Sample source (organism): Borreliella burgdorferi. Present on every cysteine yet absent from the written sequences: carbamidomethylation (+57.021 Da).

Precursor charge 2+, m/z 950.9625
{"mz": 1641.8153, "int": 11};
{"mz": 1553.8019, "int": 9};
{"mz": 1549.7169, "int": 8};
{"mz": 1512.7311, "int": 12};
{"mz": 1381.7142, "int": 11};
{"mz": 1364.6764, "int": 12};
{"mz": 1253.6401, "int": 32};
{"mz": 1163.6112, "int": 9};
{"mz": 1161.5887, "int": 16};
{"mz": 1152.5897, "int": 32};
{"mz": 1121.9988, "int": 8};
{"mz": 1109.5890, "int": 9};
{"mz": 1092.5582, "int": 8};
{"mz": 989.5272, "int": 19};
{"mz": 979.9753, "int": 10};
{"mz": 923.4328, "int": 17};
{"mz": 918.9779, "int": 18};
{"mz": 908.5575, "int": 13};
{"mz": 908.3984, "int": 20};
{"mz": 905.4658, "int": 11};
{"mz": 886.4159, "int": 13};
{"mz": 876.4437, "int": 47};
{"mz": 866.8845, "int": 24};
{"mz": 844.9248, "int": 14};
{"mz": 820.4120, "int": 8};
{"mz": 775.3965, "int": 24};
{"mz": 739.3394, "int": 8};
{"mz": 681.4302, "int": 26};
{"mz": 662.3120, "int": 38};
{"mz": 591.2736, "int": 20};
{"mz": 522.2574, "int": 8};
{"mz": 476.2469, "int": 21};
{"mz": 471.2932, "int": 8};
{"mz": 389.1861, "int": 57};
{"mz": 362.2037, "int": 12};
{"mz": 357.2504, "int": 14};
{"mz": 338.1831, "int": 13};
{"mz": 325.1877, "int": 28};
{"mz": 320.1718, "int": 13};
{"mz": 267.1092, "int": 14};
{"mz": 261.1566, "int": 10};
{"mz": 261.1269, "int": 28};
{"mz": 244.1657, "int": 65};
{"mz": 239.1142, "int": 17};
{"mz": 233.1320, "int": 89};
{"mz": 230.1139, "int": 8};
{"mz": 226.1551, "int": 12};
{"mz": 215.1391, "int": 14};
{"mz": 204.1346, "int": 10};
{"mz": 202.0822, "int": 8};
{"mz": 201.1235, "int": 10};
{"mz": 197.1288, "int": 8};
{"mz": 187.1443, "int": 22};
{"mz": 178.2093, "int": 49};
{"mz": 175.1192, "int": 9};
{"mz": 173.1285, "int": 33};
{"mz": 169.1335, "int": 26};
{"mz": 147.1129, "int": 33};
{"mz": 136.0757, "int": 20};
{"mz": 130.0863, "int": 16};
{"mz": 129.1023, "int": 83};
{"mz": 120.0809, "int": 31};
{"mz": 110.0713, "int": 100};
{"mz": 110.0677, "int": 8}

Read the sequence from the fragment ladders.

Since the precursor at m/z 950.9625 has charge 2+, its neutral mass is 1899.910 Da.

y series, C-terminal residue first, counted from water plus a proton (19.018):
y1 147.1129: +128.0951 = K
y2 204.1346: +57.0217 = G
y3 261.1566: +57.0220 = G
y4 362.2037: +101.0471 = T
y5 476.2469: +114.0432 = N
y6 591.2736: +115.0267 = D
y7 662.3120: +71.0384 = A
y8 775.3965: +113.0845 = L/I
y9 876.4437: +101.0472 = T
y10 989.5272: +113.0835 = L/I
y11 1152.5897: +163.0625 = Y
y12 1253.6401: +101.0504 = T
y14 1512.7311: +259.0910 = a mass that would fit C(+57.02) + V, or M + Q
Beyond the last y ion, up to the whole peptide (MH+): 388.19 = a gap of unknown composition

Starting from a proton (1.007), the b series reads from the N-terminus:
b2 261.1269: +260.1196 = a mass that would fit L/I + M(+15.99), or P + Y
b3 389.1861: +128.0592 = Q

Sequence with mass gaps: [260.1196 Da]Q[259.0910 Da]TYLTLADNTGGK. Read L as L or I.

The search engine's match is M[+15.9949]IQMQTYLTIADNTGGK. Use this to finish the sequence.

- M[+15.9949]I: calculated 260.119, observed 260.1196
- MQ: calculated 259.099, observed 259.0910
Calculated mass 1899.907 Da; observed 1899.910 Da.

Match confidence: almost certain
Identified fragments: y1-H2O (129.1023), y1-NH3 (130.0863), imm(Y) (136.0757), y1 (147.1129), b2-CH4SO (197.1288), y2 (204.1346), a2 (233.1320), b2 (261.1269), y3 (261.1566), b3-CH4SO (325.1877), y4 (362.2037), b3 (389.1861), y5 (476.2469), y6 (591.2736), y7 (662.3120), y8 (775.3965), y9 (876.4437), y10 (989.5272), y11 (1152.5897), y12 (1253.6401), y13-NH3 (1364.6764), y14 (1512.7311)